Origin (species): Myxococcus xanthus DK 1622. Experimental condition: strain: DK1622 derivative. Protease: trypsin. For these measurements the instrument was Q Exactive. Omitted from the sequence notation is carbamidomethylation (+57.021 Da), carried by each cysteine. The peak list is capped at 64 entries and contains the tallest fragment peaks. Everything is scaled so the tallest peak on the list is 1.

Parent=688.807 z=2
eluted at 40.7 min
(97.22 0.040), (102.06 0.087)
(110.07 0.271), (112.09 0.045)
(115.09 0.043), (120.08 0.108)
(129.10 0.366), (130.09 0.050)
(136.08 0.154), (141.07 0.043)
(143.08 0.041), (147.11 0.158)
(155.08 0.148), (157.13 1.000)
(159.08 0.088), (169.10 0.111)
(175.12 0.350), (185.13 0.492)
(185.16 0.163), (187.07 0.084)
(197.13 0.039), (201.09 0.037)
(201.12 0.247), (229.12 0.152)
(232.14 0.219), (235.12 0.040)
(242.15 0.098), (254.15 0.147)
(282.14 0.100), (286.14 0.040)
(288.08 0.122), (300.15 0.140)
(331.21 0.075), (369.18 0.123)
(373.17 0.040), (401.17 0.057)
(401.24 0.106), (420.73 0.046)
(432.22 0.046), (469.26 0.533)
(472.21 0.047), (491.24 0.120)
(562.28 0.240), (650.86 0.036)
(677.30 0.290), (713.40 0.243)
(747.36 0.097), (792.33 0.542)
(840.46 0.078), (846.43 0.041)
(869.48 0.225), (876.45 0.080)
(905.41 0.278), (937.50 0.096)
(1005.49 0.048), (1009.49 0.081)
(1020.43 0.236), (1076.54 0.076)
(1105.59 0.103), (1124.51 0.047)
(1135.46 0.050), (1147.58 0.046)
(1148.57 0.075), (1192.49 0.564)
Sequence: ALGDDLDDACVGR - 99%
Modified residues: only the fixed ones | Formula: C54H89N17O23S | Theoretical neutral mass: 1375.6038 Da | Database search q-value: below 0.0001 | Protein's organism: Myxococcus xanthus | Precursor neutral mass: 1375.599 Da | Stretches of unproven order: A1-L2
Labelled peaks:
175.12  y1
232.14  y2
331.21  y3
491.24  y4
562.28  y5
677.30  y6
792.33  y7
905.41  y8
1020.43  y9
1135.46  y10
1192.49  y11
185.13  b2
242.15  b3
472.21  b5
157.13  a2
159.08  int. DA-CO
187.07  int. DA
286.14  int. LGD
288.08  int. GDD
112.09  imm R-NH3
Likely also present: EVAAEYPQIEAR (2+), giving b2 229.12, b3 300.15, y6 713.40, y9 1076.54, y10 1147.58